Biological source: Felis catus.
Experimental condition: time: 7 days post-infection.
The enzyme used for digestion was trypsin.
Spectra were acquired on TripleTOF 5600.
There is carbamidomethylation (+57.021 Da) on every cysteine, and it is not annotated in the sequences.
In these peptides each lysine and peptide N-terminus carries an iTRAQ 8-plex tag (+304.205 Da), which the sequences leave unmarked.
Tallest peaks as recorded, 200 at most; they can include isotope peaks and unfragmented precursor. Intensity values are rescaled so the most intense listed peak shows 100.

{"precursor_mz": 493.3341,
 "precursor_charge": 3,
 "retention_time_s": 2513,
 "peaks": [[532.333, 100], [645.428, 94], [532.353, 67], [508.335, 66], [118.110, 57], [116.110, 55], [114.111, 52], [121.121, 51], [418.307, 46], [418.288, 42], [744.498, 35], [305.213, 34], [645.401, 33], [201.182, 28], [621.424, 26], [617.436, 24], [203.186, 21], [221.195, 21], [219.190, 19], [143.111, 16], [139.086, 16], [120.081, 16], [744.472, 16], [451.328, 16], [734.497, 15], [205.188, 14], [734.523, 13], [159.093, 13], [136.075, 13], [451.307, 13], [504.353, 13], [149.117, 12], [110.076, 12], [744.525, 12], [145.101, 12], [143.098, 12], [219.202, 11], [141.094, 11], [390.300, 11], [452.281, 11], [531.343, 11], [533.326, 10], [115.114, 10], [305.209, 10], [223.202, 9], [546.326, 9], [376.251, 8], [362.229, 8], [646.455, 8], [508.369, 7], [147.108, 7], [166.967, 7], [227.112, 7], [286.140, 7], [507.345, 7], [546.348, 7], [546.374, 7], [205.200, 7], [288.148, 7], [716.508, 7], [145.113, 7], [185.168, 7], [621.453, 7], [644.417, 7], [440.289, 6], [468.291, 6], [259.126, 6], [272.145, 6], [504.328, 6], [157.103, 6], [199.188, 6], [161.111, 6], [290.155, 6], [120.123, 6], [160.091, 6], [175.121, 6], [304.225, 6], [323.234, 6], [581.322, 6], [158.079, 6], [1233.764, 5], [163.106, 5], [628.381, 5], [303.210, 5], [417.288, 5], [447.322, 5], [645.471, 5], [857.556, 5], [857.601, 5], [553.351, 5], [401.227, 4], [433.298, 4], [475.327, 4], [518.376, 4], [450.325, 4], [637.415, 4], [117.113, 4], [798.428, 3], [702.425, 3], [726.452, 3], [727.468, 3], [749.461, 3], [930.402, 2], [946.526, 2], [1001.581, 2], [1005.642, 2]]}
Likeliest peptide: INLVILGK (98%)
Modifications: only the fixed ones
Formula: C55[13C]14H124N16[15N]2O16
Precursor mass error: -3.3 ppm
Explained intensity: 46%
Backbone bonds with an ion: 7 of 7
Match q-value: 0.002
Organism: Felis catus
Stretches of unproven order: none
Peak annotations:
451.31: y1
508.34: y2
621.42: y3
734.50: y4
417.29: y5^2
418.29: b1
532.33: b2
645.43: b3
744.50: b4
857.56: b5
628.38: b3-NH3
727.47: b4-NH3
390.30: a1
504.35: a2
617.44: a3
305.21: cleaved tag
114.11: reporter ion
115.11: reporter ion
116.11: reporter ion
117.11: reporter ion
118.11: reporter ion
120.12: reporter ion
121.12: reporter ion